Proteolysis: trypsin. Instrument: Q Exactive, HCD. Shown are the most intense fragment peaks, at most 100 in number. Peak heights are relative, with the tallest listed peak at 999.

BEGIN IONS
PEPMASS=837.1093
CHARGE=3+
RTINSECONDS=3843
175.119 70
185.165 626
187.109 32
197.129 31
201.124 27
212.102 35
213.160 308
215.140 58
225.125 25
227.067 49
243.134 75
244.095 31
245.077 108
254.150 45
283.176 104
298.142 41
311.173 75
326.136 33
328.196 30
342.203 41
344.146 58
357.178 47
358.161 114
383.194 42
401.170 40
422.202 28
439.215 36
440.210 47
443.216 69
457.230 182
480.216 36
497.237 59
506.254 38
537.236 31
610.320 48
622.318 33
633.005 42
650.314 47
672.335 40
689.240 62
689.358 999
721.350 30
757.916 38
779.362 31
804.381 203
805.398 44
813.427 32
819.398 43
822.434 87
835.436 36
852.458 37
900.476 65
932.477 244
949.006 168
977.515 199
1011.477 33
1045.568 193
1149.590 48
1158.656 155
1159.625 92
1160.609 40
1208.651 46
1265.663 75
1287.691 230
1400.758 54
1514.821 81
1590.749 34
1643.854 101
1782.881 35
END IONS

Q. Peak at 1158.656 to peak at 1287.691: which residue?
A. Gap: 129.035 | Match: glutamate (E) | Residue mass: 129.043

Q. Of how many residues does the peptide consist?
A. 23 residues long.

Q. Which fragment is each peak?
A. 175.119 is y1 +R; 689.358 is y6; 804.381 is y7 +D; 932.477 is y8 +K; 1045.568 is y9 +I; 1158.656 is y10 +L; 1287.691 is y11 +E; 1514.821 is y13 +NI; 757.916 is y13(2+); 1643.854 is y14 +E; 822.434 is y14(2+); 900.476 is y16(2+) +GV; 949.006 is y17(2+) +P; 977.515 is y18(2+) +G; 213.160 is b2 +VI; 342.203 is b3 +E; 457.230 is b4 +D; 672.335 is y6-NH3; 813.427 is y14-H2O(2+); 439.215 is b4-H2O; 185.165 is a2; 212.102 is internal GPG; 215.140 is internal IE-CO; 225.125 is internal IE-H2O; 227.067 is internal ED-H2O; 243.134 is internal IE; 244.095 is internal EN; 245.077 is internal ED; 254.150 is internal VGP; 311.173 is internal VGPG; 326.136 is internal EDV-H2O; 344.146 is internal EDV; 357.178 is internal ENI; 358.161 is internal IED; 383.194 is internal PGVE; 401.170 is internal EDVG; 497.237 is internal PGVEN; 610.320 is internal PGVENI

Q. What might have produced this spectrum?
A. VIEDVGPGVENIELIKDPTNTTR
Assignment confidence: confident

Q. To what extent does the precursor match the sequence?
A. Compared with the calculated m/z (837.1097), the error amounts to -0.4 ppm.

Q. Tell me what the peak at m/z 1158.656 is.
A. m/z 1158.656 is identified as y10, representing the last 10 residues (LIKDPTNTTR), charge 1+.

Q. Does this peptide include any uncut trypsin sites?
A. Number missed: 1, directly after K16.